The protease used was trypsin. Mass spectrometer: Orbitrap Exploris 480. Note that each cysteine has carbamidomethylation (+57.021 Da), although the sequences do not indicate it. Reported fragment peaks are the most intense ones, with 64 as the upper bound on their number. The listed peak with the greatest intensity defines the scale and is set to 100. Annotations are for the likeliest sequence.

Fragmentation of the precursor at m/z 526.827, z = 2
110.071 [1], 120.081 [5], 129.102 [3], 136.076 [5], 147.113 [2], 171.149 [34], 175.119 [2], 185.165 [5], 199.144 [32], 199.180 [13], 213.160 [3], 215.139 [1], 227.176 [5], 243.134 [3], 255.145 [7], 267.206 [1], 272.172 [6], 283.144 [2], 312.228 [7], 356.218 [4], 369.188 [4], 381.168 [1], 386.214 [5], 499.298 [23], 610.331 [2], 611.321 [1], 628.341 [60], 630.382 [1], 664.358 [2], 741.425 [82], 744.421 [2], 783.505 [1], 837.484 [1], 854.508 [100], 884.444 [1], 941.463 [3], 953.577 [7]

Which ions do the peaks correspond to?
a2+ (171.149), y1+ (175.119), internal VI-CO (185.165), b2+ (199.144), internal II-CO (199.180), internal VI (213.160), internal IE-CO (215.139), internal II (227.176), internal IE (243.134), y2-NH3+ (255.145), y2+ (272.172), b3+ (312.228), internal IIE (356.218), y3-NH3+ (369.188), y3+ (386.214), y4+ (499.298), y5-H2O+ (610.331), y5+ (628.341), y6+ (741.425), y7-NH3+ (837.484), y7+ (854.508), y8+ (953.577)

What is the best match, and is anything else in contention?
VVIIEINPR
Probability: 99%

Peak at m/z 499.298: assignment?
m/z 499.298 represents y4+, namely the last 4 residues (INPR), charge 1+.

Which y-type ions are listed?
y1, y2, y3, y4, y5, y6, y7 and y8.

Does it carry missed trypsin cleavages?
Missed cleavages: none.

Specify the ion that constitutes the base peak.
The peak at m/z 854.508 is assigned to y7+, which represents the last 7 residues (IIEINPR), charge 1+.